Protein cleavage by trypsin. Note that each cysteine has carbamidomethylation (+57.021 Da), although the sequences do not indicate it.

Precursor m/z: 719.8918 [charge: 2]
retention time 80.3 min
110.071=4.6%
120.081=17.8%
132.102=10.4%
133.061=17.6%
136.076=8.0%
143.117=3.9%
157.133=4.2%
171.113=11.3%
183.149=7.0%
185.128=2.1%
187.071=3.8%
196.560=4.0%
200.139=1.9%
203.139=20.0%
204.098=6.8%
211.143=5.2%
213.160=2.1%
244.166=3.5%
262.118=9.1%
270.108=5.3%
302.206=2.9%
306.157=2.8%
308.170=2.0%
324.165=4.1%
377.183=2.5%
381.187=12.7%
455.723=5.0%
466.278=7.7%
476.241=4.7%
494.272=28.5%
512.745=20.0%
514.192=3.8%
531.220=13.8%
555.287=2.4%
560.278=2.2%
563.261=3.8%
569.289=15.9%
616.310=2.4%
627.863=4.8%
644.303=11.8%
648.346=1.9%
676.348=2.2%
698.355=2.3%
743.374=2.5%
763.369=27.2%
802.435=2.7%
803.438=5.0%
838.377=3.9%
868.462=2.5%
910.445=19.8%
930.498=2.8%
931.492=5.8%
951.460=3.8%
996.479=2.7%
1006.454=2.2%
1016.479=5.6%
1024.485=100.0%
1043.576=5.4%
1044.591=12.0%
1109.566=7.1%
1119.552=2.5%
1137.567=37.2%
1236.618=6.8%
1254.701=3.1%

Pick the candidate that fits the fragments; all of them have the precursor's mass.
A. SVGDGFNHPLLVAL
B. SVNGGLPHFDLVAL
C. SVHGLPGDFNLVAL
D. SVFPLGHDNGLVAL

The answer is SVHGLPGDFNLVAL, option C. Match counts for b and y ions: 8 for A, 8 for B, 14 for C and 8 for D.

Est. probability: 0.99
Assigned peaks: H immonium (110.071), F immonium (120.081), y1+ (132.102), internal-GL-CO (143.117), internal-GL (171.113), internal-LP-CO (183.149), y2-H2O+ (185.128), y2+ (203.139), internal-LP (211.143), internal-LV (213.160), internal-FN (262.118), internal-PGD (270.108), y3+ (302.206), b3-H2O+ (306.157), internal-HGL (308.170), b3+ (324.165), b4+ (381.187), b9++ (455.723), a5+ (466.278), b5+ (494.272), b10++ (512.745), internal-PGDFN (531.220), b11-H2O++ (560.278), b11++ (569.289), internal-PGDFNL (644.303), b7+ (648.346), b8+ (763.369), b9+ (910.445), b10+ (1024.485), a11+ (1109.566), b11-H2O+ (1119.552), b11+ (1137.567)